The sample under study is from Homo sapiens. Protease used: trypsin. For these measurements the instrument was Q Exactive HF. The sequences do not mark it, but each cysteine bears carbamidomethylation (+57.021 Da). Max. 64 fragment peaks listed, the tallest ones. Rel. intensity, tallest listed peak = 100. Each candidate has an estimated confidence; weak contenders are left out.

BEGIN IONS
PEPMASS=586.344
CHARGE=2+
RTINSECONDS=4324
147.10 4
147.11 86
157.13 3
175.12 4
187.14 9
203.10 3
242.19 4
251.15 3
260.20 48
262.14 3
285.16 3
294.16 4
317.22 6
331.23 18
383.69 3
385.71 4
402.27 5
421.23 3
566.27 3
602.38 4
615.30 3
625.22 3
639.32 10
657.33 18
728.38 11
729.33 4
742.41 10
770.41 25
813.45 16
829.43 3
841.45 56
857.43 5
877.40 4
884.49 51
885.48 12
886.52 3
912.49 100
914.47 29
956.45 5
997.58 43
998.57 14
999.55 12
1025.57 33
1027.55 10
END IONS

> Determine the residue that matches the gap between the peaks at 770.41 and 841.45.
Difference 71.04, in line with alanine (A) (residue mass 71.04).

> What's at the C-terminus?
Lysine, symbol K.

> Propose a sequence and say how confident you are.
ERNGLSLAALK - very high, 98%

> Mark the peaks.
912.49: b(9)
147.11: y(1)
841.45: b(8)
884.49: a(9)
260.20: y(2)
997.58: a(10)
1025.57: b(10)
770.41: b(7)
657.33: b(6)
331.23: y(3)
639.32: b(6)-H2O
402.27: y(4)
385.71: b(7)++
242.19: y(2)-H2O
421.23: b(8)++

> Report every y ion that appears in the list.
y1, y2, y3 and y4.